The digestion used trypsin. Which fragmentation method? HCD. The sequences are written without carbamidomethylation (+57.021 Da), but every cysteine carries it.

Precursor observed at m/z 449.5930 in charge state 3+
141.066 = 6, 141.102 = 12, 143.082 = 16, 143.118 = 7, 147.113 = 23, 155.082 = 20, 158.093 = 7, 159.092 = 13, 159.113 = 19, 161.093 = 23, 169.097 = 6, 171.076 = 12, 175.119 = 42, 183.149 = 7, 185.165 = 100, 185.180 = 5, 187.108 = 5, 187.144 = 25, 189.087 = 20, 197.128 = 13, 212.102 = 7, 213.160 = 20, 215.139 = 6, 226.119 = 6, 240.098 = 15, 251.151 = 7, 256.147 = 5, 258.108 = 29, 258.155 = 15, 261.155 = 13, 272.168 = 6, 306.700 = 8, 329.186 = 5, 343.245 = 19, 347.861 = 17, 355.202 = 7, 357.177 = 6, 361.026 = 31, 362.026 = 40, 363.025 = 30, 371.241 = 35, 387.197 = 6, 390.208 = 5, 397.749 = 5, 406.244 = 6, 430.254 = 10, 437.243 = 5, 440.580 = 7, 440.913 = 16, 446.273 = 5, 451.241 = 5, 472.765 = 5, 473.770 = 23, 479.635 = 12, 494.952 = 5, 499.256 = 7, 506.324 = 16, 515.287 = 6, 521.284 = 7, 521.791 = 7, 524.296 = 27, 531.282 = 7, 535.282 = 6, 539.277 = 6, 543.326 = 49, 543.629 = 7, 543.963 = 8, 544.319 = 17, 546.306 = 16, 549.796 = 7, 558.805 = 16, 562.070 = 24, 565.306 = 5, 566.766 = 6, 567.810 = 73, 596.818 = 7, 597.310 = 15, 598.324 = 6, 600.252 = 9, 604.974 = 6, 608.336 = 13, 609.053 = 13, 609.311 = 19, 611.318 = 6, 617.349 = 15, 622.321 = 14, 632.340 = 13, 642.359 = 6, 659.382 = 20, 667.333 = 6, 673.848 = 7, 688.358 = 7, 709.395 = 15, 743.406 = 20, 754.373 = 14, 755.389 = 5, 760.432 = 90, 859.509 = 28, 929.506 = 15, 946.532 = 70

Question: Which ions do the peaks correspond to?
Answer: y1+ at 147.11 | y2+ at 261.16 | y4+ at 546.31 | y5+ at 659.38 | y6+ at 760.43 | y7++ at 430.25 | y8+ at 946.53 | y8++ at 473.77 | y9++ at 524.30 | y10++ at 567.81 | y11++ at 617.35 | b2+ at 213.16 | y5-NH3+ at 642.36 | y6-NH3+ at 743.41 | y8-NH3+ at 929.51 | y9-H2O++ at 515.29 | y10-H2O++ at 558.81 | y11-H2O++ at 608.34 | a2+ at 185.17 | int(TIR) at 371.24

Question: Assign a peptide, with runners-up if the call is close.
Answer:
#1 LVSTSVTIRENK [99%]

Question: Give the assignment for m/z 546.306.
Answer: m/z 546.306 is due to y4+, that is, the last 4 residues (RENK), charge 1+.

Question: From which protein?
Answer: Intermembrane lipid transfer protein VPS13C (VPS13C, Q709C8), residues 536 to 547.

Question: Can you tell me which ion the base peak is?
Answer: The ion at m/z 185.165 is a2+, corresponding to the first 2 residues (LV), charge 1+, minus CO.

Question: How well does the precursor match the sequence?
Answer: The calculated m/z comes out at 449.5928, for an error of +0.5 ppm.